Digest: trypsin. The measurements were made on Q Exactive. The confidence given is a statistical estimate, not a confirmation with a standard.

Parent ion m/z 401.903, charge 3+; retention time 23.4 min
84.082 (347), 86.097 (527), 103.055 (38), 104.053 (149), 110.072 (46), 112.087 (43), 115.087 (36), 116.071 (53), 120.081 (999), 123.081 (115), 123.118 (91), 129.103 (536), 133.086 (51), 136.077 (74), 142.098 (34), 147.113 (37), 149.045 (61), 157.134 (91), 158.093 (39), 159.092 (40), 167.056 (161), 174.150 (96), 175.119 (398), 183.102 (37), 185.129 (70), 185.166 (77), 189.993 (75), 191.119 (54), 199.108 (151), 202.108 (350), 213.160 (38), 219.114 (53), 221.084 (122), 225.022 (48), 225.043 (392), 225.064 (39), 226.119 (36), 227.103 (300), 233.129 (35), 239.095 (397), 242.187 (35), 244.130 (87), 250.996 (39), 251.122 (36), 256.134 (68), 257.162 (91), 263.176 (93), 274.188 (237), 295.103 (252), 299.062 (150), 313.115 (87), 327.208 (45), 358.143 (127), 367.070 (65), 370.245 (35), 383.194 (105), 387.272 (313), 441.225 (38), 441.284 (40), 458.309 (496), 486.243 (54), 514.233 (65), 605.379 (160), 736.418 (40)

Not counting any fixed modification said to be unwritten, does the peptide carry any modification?
No, nothing to report.

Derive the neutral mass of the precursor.
Multiplying (m/z − 1.00728) by 3 gives a neutral mass of 1202.687 Da.

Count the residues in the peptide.
10 residues.

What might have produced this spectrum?
  LKPEMFALVR: almost certain

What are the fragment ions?
imm. K-NH3 84.082
imm. L/I 86.097
imm. M 104.053
imm. R-NH3 112.087
imm. F 120.081
y1-NH3 158.093
y1 175.119
b2 242.187
y2-NH3 257.162
y2 274.188
internal PEM 358.143
y3-NH3 370.245
y3 387.272
y4-NH3 441.284
y4 458.309
y5 605.379
y6 736.418

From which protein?
Putative Cation efflux system protein CzcB (NITMOv2_3909, A0A0K2GH59), residues 308 to 317.

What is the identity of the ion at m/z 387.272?
m/z 387.272 is identified as y3, representing the last 3 residues (LVR), charge 1+.

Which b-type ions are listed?
b2.